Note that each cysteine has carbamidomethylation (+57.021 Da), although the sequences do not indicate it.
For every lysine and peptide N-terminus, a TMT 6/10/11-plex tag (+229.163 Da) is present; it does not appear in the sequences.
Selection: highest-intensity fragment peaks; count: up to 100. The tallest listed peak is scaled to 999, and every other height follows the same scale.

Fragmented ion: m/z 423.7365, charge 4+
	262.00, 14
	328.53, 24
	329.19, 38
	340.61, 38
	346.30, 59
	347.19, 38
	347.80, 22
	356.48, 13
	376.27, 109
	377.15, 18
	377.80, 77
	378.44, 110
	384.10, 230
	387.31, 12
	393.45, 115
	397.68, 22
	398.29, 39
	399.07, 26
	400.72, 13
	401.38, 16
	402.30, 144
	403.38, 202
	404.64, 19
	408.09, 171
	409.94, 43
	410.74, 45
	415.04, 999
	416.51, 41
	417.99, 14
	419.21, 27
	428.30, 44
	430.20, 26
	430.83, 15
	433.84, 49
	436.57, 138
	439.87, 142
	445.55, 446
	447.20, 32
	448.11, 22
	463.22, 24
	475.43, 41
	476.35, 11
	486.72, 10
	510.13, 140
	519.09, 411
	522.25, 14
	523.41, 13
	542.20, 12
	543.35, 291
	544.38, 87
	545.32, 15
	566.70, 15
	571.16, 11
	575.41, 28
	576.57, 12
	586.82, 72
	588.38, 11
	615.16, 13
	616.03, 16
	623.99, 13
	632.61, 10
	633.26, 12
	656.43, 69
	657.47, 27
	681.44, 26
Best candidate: VVDLM(ox)AHM(ox)ASK - high, 99%
Chemical formula: C67[13C]8H128N16[15N]2O21S2; Monoisotopic mass: 1690.9152 Da; Mass error: +1.0 ppm; Explained intensity: 43%; Bonds covered: 9 of 10; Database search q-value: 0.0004; Protein match: Glyceraldehyde-3-phosphate dehydrogenase (GAPDH, P04406); Position in protein: 324-334; Species: Homo sapiens; Measured neutral mass: 1690.917 Da; Stretches of unproven order: M8-A9
Peak labels: b1 at 329.19, y1 at 376.27, y1 isotope at 377.15, y8+++ at 384.10, b5-H2O++ at 393.45, b5++ at 402.30, y5++ at 409.94, b2 at 428.30, y6++ at 445.55, y2 at 463.22, y7++ at 519.09, b3 at 543.35, b3 isotope at 544.38, y8++ at 575.41, b4 at 656.43, b4 isotope at 657.47, y4 at 681.44

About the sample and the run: The biological source of the sample is Homo sapiens. The study evaluates how the choice of heating temperatures affects the sensitivity of the proteome integral solubility alteration (PISA) thermal shift assay. Human cell line lysate was treated with a ligand (here 10 mM NAD) or control, heated at selected temperatures (52 and 54 °C), and the soluble fractions were compared by TMT-based quantitative proteomics. Proteolysis was carried out with trypsin. Fragmentation was carried out by CID, with Orbitrap Fusion as the instrument. Low-resolution MS/MS; allow 0.5 m/z on fragment masses.